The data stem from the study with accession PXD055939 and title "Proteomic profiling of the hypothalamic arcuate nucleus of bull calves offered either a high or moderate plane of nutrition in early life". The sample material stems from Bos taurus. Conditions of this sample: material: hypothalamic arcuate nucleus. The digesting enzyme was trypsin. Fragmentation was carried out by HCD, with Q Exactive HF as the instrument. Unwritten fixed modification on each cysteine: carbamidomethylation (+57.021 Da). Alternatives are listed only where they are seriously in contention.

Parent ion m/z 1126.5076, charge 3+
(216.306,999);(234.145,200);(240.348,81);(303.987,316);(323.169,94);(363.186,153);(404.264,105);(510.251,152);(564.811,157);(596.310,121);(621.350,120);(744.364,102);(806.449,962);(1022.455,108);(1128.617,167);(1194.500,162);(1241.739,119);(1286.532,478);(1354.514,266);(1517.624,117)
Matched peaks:
- 234.15: y2
- 363.19: y3
- 510.25: y4
- 744.36: y6
- 1022.46: y8
- 1194.50: y10
- 1354.51: y11
- 1286.53: y21^2
- 596.31: b6
- 806.45: b8
- 1128.62: b11
- 564.81: b11^2
- 621.35: b12^2
- 323.17: int. PPQ
Matches: {"KPAQGNPLPPQIFNDDQYCGDYDSFFESK": "90%"}
Modified residues: only the fixed ones | Molecular formula: C151H213N37O50S | Calculated mass: 3376.4983 Da | Mass error: +0.8 ppm | Share of listed intensity explained: 65% | Cleavages seen: 11 of 28 | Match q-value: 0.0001 | Protein's organism: Bos taurus | Observed mass: 3376.501 Da